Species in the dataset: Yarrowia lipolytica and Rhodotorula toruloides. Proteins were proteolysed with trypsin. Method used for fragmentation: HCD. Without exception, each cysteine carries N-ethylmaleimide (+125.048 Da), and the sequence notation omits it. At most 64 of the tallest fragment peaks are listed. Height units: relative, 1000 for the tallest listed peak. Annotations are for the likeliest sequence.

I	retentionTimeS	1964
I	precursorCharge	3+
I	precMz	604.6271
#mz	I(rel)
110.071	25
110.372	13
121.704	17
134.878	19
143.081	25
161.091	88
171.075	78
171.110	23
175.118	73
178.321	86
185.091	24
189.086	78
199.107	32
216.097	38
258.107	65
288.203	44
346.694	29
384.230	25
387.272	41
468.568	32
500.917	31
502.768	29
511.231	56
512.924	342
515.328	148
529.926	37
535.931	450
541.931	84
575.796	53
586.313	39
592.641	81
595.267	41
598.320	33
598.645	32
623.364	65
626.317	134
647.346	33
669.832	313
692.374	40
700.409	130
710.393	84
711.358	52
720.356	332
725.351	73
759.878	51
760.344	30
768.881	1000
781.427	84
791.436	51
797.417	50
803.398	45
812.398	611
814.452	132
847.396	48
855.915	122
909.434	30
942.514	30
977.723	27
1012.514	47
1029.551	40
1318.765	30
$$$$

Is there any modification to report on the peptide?
No, nothing to report.

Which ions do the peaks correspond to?
y14++ = 768.881 | y15++ = 812.398 | y14+++ = 512.924 | y13++ = 720.356 | y12++ = 669.832 | y11++ = 626.317 | y16++ = 855.915 | a2+ = 161.091 | y15+++ = 541.931 | b2-H2O+ = 171.075 | b2+ = 189.086 | y1+ = 175.118 | b3-H2O+ = 258.107 | y10++ = 575.796 | y14-H2O++ = 759.878 | y15-H2O++ = 803.398 | internal AGS = 216.097 | internal PT = 199.107 | internal SP = 185.091

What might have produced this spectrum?
TSSPTSTFRPAGSTMQR
Match probability: 99%